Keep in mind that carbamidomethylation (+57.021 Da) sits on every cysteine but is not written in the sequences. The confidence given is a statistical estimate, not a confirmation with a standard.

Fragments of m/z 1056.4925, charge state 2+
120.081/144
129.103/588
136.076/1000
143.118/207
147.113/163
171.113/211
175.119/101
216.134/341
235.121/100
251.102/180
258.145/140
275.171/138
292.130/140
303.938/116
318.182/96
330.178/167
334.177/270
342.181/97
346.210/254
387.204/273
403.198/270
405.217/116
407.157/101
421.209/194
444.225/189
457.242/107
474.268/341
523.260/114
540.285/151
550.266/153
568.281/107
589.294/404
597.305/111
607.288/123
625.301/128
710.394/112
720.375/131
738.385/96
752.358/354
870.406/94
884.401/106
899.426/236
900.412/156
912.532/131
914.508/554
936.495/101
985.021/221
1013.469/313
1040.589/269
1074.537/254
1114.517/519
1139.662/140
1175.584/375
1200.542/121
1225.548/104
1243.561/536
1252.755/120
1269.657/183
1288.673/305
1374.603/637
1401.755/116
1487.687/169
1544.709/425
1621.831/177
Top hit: GIYSFGLMETNFYDQAQK
Posterior probability: 99%
Lower-ranked matches: none
Modified residues: none | Monoisotopic mass: 2110.9670 Da | Mass error: +1.6 ppm | Share of listed intensity explained: 65% | Bonds covered: 16 of 17 | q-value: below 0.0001 | Protein: Tetratricopeptide repeat protein 38 (Ttc38, A3KMP2) | Position in protein: 180-197 | Neutral mass: 2110.970 Da | Order not fixed by the main ion series: G1-I2
Ion assignments:
120.081 → imm F
129.103 → y1-H2O
136.076 → imm Y
143.118 → a2
147.113 → y1
171.113 → b2
251.102 → internal-YS
258.145 → y2-NH3
275.171 → y2
292.130 → internal-SFG
318.182 → internal-FGL
334.177 → b3
346.210 → y3
403.198 → b4-H2O
405.217 → internal-SFGL
407.157 → internal-YDQ
421.209 → b4
457.242 → y4-NH3
474.268 → y4
540.285 → a5
550.266 → b5-H2O
568.281 → b5
589.294 → y5
597.305 → a6
607.288 → b6-H2O
625.301 → b6
720.375 → b7-H2O
738.385 → b7
752.358 → y6
899.426 → y7
1013.469 → y8
1114.517 → y9
1225.548 → y10-H2O
1243.561 → y10
1374.603 → y11
1487.687 → y12
1544.709 → y13
Probable second peptide in the scan: SKNYEFMWNPHLGYILTCPSNLGTGLR [z=3] - y1 175.119, b2 216.134, b3 330.178, y9 914.508, y10 1074.537, y11 1175.584, y12 1288.673, y13 1401.755, y15 1621.831

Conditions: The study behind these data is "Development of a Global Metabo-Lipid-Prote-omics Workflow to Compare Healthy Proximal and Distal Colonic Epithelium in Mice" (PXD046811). In terms of species, the sample is from Mus musculus. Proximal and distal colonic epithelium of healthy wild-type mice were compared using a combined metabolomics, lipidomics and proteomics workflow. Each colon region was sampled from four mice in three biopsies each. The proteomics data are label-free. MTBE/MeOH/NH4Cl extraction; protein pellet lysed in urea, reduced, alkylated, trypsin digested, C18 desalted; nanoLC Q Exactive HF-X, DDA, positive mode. Proteolysis was carried out with trypsin. Measured on Q Exactive HF-X (HCD).